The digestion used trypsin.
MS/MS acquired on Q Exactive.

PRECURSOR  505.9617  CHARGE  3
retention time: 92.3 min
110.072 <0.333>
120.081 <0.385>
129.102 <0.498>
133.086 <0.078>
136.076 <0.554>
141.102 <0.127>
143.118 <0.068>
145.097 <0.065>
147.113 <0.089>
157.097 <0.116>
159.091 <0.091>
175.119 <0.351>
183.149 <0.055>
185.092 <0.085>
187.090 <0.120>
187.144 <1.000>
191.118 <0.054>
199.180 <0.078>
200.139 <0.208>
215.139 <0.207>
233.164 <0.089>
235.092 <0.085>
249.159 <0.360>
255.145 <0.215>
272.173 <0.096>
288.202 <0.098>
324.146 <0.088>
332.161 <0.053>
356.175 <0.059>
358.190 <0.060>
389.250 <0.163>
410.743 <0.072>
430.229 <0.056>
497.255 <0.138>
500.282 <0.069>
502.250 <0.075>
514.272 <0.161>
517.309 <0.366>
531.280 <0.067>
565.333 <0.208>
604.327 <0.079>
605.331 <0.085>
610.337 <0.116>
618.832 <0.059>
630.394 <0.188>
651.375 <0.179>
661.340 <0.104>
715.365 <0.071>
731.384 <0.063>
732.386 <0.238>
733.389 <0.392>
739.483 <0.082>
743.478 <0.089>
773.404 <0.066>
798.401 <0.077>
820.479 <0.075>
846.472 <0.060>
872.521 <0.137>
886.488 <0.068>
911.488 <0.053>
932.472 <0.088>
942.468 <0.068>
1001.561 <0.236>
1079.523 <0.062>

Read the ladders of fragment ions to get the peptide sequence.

Charge 3+ and m/z 505.9617 put the neutral mass of the precursor at 1514.863 Da.

y ladder from the C-terminus, baseline water + proton = 19.018:
y1 175.119: +156.101 = R
y2 288.202: +113.083 = L/I
y3 389.250: +101.048 = T
y4 517.309: +128.059 = Q
y5 630.394: +113.085 = L/I
y6 743.478: +113.084 = L/I
y7 872.521: +129.043 = E
y8 1001.561: +129.040 = E
What remains between the final y ion and the whole peptide (MH+)? 514.31 = residues not identified by this step

b series, N-terminal end first, starting from the mass of a proton (1.007):
b2 215.139: +214.132 = a gap consistent with L/I + T
b? 773.404: +558.265 = residues not identified by this step
b? 886.488: +113.084 = L/I

Across the two ladders, b 215.139 to the complement of y 1001.561: 300.18 = residues not identified by this step

Partial sequence: [214.132 Da][300.18 Da]EELLQTLR. Mass does not tell L from I, so L stands for either.

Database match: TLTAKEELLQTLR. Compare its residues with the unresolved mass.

TL weighs 214.132, for the gap of 214.132.
TAK weighs 300.180, for the gap of 300.18.
Whole peptide: calculated 1514.867 Da, measured 1514.863.

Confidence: confident
Peak labels:
187.144	a(2)
517.309	y(4)
249.159	b(5)-H2O²⁺
175.119	y(1)
1001.561	y(8)
565.333	y(9)²⁺
215.139	b(2)
630.394	y(5)
651.375	y(11)²⁺
389.250	y(3)
872.521	y(7)
288.202	y(2)
743.478	y(6)
886.488	b(8)
773.404	b(7)
430.229	int TAKE